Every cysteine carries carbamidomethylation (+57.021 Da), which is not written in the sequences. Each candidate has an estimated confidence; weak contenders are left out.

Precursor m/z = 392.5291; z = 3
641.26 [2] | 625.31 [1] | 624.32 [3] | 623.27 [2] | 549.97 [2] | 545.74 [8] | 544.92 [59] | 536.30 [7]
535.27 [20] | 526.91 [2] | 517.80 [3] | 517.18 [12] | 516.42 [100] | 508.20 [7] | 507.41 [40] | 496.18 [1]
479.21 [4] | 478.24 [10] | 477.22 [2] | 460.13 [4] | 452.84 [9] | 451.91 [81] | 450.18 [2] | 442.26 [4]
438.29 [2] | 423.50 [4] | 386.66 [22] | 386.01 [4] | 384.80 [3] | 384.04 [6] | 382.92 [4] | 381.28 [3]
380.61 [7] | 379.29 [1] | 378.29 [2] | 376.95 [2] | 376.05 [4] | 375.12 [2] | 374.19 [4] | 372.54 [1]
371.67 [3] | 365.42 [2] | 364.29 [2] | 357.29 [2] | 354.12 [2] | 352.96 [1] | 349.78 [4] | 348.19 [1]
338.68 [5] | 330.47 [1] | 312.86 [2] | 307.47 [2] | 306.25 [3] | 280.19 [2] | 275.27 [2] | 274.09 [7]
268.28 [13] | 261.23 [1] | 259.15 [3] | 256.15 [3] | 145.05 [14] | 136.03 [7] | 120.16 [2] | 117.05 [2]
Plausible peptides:
  SGEGFYPYKK (0.99)
Monoisotopic mass: 1174.5659 Da; Precursor mass error: -0.3 ppm; Order not fixed by the main ion series: G4-F5, P7-K10
Annotation: 535.27 = y4, 268.28 = y4(2+), 349.78 = y5(2+), 451.91 = y7(2+), 516.42 = y8(2+), 544.92 = y9(2+), 145.05 = b2, 274.09 = b3, 478.24 = b5, 507.41 = y8-H2O(2+), 256.15 = b3-H2O, 386.66 = precursor-H2O(3+), 136.03 = immonium Y, 479.21 = b5 iso1, 536.30 = y4 iso1

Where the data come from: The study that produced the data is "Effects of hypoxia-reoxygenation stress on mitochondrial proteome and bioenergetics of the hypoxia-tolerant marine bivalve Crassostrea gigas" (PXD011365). Taxonomy: Magallana gigas. Sample details: material: gill mitochondria; extract: phosphoprotein-enriched mitochondrial proteins. Digestion enzyme: trypsin. The fragment scans are low resolution (about ±0.5 m/z).